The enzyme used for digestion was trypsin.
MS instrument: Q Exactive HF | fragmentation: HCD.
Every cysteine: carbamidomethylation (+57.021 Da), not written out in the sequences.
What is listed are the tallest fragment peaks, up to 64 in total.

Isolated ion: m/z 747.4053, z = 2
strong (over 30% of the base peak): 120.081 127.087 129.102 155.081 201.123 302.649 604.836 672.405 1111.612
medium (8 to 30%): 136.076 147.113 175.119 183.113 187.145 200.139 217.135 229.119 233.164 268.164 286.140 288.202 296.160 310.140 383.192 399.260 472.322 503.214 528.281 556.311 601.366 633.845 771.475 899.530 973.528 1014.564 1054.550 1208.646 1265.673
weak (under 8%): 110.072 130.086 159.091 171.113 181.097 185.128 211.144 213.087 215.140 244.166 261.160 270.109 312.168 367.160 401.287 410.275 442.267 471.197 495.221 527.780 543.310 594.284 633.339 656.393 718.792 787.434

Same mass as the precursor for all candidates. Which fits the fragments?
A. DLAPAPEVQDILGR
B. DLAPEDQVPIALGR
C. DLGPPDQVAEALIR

Pick C, DLGPPDQVAEALIR. The b and y ions that match come to 4 for A, 4 for B and 18 for C.

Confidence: 99%
Ion assignments:
mz,ion
604.836,y11^2
1111.612,y10
155.081,int(GP)
127.087,int(GP-CO)
672.405,y6
201.123,a2
771.475,y7
175.119,y1
899.530,y8
229.119,b2
472.322,y4
1014.564,y9
268.164,int(LGP)
310.140,int(PPD)
601.366,y5
288.202,y2
1265.673,y12
286.140,b3
1208.646,y11
383.192,b4
633.845,y12^2 13C
556.311,y10^2
633.339,y12^2
213.087,int(PD)
401.287,y3
171.113,int(LG)
367.160,int(GPPD)
185.128,int(AL)